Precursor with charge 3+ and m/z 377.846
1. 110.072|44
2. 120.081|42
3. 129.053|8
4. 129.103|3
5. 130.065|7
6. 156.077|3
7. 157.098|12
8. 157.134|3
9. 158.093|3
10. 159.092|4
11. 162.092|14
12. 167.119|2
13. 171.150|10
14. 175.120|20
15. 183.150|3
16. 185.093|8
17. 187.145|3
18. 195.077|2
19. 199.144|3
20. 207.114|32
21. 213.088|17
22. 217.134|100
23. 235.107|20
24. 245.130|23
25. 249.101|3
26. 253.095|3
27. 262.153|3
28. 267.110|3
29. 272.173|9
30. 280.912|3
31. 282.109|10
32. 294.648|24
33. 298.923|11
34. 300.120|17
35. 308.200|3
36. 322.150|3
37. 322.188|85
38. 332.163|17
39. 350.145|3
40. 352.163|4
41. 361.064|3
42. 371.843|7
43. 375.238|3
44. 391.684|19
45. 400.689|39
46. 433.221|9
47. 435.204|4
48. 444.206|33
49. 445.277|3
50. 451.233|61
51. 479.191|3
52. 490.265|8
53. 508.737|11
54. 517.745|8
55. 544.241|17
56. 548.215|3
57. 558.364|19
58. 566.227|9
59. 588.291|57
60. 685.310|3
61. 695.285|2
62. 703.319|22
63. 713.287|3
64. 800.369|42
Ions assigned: a2 = 217.134 | y2 = 322.188 | y3 = 451.233 | y4 = 588.291 | Imm-H = 110.072 | Imm-F = 120.081 | y6 = 800.369 | y6^2+ = 400.689 | y7^2+ = 444.206 | internal FS-CO = 207.114 | y4^2+ = 294.648 | b2 = 245.130 | y5 = 703.319 | internal FS = 235.107 | y1 = 175.120 | y6-H2O^2+ = 391.684 | internal PD = 213.088 | b3 = 332.163 | internal SPD = 300.120 | b5 = 544.241 | internal SP-CO = 157.098 | y8-H2O^2+ = 508.737 | internal SPD-H2O = 282.109 | y3-H2O = 433.221 | y8^2+ = 517.745 | internal SP = 185.093 | p-H2O^3+ = 371.843 | y7-H2O^2+ = 435.204 | y5^2+ = 352.163 | internal PDH = 350.145 | y1-NH3 = 158.093 | y5-H2O = 685.310 | internal HE = 267.110 | internal HE-H2O = 249.101 | internal DH = 253.095 | internal PDHE = 479.191
Sequence: PFSPDHEFR 99%
PTMs: none | Formula: C52H70N14O15 | Theoretical neutral mass: 1130.5145 Da | Share of listed intensity explained: 84% | Bond coverage: 8 of 8 | From protein: Ephrin type-A receptor 1 (EPHA1, P21709) | Location: 526-534 | Protein's organism: Homo sapiens

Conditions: Species sampled: Homo sapiens. For these spectra the fragmentation method was HCD.